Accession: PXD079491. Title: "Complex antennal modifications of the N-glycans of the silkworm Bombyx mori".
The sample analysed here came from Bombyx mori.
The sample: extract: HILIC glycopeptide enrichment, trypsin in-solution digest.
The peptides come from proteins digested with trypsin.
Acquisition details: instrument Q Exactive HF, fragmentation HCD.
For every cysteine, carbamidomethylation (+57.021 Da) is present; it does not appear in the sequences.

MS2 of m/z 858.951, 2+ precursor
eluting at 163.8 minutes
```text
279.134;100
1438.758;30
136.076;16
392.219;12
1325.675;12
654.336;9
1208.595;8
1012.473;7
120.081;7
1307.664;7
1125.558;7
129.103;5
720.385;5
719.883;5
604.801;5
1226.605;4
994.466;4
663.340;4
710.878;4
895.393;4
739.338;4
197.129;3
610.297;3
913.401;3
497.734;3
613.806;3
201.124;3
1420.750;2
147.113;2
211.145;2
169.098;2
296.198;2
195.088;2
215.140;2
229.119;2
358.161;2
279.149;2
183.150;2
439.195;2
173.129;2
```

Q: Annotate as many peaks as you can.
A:
y(2) +PY: 279.134
y(3) +L: 392.219
b(2) +GH: 195.088
b(7): 610.297
b(8) +E: 739.338
b(10) +SS: 913.401
b(11) +V: 1012.473
b(12) +L: 1125.558
b(13) +T: 1226.605
b(13)++: 613.806
b(14) +V: 1325.675
b(14)++: 663.340
b(15) +L: 1438.758
b(15)++: 719.883
b(10)-H2O: 895.393
b(11)-H2O: 994.466
b(11)-H2O++: 497.734
b(13)-H2O: 1208.595
b(13)-H2O++: 604.801
b(14)-H2O: 1307.664
b(14)-H2O++: 654.336
b(15)-H2O: 1420.750
b(15)-H2O++: 710.878
internal-TV-CO: 173.129
internal-LP-CO: 183.150
internal-LT-H2O: 197.129
internal-TV: 201.124
internal-LP: 211.145
internal-LT: 215.140
immonium Y: 136.076
b(15)++ 13C: 720.385

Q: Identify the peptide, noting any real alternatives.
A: GHSGTGIESSVLTVLPY - 0.99

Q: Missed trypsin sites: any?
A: Count: 0.

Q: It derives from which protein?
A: TIN-ag-RP (100144548, A0MA79), residues 386 to 402.

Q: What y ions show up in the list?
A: y2 and y3.

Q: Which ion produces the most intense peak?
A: m/z 279.134 is assigned as y(2), that is, the last 2 residues (PY), charge 1+.